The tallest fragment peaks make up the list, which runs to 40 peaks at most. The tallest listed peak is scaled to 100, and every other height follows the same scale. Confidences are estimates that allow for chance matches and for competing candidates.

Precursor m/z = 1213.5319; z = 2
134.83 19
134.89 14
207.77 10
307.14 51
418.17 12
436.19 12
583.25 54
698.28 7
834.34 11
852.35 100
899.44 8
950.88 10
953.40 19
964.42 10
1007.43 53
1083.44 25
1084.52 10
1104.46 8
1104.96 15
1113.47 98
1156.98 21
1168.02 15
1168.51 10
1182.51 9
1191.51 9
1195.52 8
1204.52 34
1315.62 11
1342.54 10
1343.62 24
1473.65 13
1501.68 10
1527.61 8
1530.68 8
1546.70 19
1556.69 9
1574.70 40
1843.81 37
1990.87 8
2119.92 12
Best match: none found
Precursor neutral mass: 2425.049 Da

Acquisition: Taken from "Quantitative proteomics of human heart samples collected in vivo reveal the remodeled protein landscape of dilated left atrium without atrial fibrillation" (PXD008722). The sample originates from Homo sapiens. Sample details: material: right atrium biopsy; clinical group: mitral valve regurgitation; fraction: 8. The digesting enzyme was trypsin. Acquisition details: instrument Q Exactive, fragmentation HCD.